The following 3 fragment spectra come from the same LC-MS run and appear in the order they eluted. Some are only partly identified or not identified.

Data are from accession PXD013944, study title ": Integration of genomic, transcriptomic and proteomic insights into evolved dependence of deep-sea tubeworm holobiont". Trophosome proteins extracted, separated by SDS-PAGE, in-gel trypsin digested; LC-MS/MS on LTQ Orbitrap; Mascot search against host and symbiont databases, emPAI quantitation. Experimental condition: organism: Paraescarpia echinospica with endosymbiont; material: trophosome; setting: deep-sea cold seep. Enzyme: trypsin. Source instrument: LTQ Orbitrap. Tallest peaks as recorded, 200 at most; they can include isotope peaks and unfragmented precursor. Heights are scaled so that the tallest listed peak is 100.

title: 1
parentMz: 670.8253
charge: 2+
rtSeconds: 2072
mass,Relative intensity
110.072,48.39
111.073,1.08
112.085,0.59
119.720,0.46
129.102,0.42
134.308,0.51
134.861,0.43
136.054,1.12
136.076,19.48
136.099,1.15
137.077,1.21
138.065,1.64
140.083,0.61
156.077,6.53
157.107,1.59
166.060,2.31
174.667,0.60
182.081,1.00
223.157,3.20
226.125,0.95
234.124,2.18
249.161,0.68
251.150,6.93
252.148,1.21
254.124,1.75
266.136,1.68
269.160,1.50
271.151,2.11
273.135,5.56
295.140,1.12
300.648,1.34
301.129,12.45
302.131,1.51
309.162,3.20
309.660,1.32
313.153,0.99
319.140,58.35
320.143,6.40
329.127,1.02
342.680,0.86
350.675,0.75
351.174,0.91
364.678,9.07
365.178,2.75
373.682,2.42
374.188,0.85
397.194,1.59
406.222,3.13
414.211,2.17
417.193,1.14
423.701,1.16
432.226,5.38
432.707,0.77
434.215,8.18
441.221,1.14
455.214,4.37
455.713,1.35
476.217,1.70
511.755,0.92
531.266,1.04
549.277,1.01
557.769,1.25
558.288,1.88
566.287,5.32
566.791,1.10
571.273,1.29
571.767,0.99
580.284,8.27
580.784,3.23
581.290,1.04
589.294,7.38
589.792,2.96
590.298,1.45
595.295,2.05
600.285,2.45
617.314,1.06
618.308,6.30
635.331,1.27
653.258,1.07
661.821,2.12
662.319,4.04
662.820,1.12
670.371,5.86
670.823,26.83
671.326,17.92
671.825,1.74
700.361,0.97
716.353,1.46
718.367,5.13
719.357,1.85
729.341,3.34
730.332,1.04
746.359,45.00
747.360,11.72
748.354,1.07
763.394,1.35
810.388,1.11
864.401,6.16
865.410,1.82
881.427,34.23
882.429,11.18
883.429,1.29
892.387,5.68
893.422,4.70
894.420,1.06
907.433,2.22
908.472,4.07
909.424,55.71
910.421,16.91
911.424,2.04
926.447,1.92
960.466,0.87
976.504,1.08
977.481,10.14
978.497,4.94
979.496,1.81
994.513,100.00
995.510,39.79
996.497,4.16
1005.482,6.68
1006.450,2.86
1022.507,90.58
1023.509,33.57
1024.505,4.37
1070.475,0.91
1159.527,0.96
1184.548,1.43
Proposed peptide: RNYPSQYLHY
How sure: high, 99%
Could also be: none close
Theoretical neutral mass: 1339.6309 Da
Precursor mass error: +3.8 ppm
Observed mass: 1339.636 Da
Cleavage: one end was not made by the enzyme
Labelled peaks:
* 110.07 = imm(H)
* 111.07 = imm(H)+i
* 136.08 = imm(Y)
* 137.08 = imm(Y)+i
* 182.08 = y1
* 223.16 = internal-LH-CO
* 251.15 = internal-LH
* 254.12 = b2-NH3
* 271.15 = b2
* 295.14 = internal-PSQ-H2O
* 300.65 = b5-H2O²⁺
* 301.13 = y2-H2O
* 302.13 = y2-H2O+i
* 309.66 = b5²⁺
* 313.15 = internal-PSQ
* 319.14 = y2
* 320.14 = y2+i
* 364.68 = b6-H2O²⁺
* 365.18 = b6-H2O²⁺+i
* 373.68 = b6²⁺
* 406.22 = a3
* 414.21 = y3-H2O
* 417.19 = b3-NH3
* 432.23 = y3
* 434.22 = b3
* 455.21 = b7²⁺
* 455.71 = b7²⁺+i
* 476.22 = internal-YPSQ
* 511.76 = b8²⁺
* 531.27 = b4
* 571.27 = b9-H2O²⁺
* 571.77 = b9-NH3²⁺
* 580.28 = b9²⁺
* 580.78 = b9²⁺+i
* 581.29 = b9²⁺+2i
* 589.29 = internal-PSQYL
* 590.30 = internal-PSQYL+i
* 595.30 = y4
* 600.29 = b5-H2O
* 618.31 = b5
* 661.82 = p-H2O²⁺
* 662.32 = p-NH3²⁺
* 662.82 = p-NH3²⁺+i
* 670.82 = p²⁺
* 671.33 = p²⁺+i
* 671.83 = p²⁺+2i
* 718.37 = a6
* 729.34 = b6-NH3
* 746.36 = b6
* 747.36 = b6+i
* 810.39 = y6
* 881.43 = a7
* 882.43 = a7+i
* 883.43 = a7+2i
* 892.39 = b7-NH3
* 907.43 = y7
* 909.42 = b7
* 910.42 = b7+i
* 911.42 = b7+2i
* 994.51 = a8
* 995.51 = a8+i
* 1005.48 = b8-NH3
* 1022.51 = b8
* 1023.51 = b8+i
* 1024.51 = b8+2i
* 1070.48 = y8
* 1184.55 = y9

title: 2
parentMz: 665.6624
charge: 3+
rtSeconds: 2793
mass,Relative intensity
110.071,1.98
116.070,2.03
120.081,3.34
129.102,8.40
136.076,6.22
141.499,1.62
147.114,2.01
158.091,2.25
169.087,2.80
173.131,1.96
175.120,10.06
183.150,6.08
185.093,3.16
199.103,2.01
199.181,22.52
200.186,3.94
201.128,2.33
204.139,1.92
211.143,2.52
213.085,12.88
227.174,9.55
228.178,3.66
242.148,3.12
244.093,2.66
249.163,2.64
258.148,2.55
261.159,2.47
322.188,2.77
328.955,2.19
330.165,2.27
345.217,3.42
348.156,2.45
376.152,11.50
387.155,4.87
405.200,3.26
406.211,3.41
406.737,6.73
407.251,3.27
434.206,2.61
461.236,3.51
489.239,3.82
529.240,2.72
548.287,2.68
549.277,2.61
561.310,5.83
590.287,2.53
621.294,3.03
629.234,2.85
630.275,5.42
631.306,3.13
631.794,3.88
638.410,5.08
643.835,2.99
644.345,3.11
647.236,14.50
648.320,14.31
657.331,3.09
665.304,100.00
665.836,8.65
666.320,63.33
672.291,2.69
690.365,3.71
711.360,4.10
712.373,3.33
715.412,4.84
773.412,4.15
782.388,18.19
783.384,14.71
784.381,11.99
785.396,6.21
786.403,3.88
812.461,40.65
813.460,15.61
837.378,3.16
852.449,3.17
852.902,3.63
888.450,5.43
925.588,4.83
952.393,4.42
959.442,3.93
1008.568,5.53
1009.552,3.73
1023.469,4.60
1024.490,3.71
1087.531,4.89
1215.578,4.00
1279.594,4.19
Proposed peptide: LLPDYLQQADM[Oxidation]ESNGKR isolated at M+1
How sure: medium, 70%
Could also be: none close
Observed mass: 1993.965 Da (M+1 peak)
Labelled peaks:
* 136.08 = imm(Y)
* 158.09 = y1-NH3
* 175.12 = y1
* 199.18 = a2
* 200.19 = a2+i
* 227.17 = b2
* 228.18 = b2+i
* 561.31 = y5
* 690.37 = y6
* 715.41 = b6
* 837.38 = y7
* 1023.47 = y9
* 1215.58 = y11-CH4SO
* 1279.59 = y11

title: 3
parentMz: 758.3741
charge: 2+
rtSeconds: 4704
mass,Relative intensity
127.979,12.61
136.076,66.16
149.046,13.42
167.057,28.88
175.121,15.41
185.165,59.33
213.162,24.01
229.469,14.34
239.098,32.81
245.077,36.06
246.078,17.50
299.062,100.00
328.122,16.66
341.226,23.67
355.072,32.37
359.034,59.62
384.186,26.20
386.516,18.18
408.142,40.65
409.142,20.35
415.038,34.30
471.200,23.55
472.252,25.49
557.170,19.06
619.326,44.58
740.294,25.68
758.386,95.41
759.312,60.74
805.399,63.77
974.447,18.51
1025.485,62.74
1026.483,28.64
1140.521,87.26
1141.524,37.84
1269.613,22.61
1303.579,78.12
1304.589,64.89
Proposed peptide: LVYN[Deamidated]GYWFAPER
How sure: fairly high, 90%
Could also be: none close
Theoretical neutral mass: 1514.7194 Da
Precursor mass error: +9.4 ppm
Observed mass: 1514.734 Da
Labelled peaks:
* 136.08 = imm(Y)
* 175.12 = y1
* 185.17 = a2
* 213.16 = b2
* 384.19 = y3-NH3
* 472.25 = y4
* 619.33 = y5
* 805.40 = y6
* 1025.49 = y8
* 1026.48 = y8+i
* 1140.52 = y9
* 1141.52 = y9+i
* 1303.58 = y10
* 1304.59 = y10+i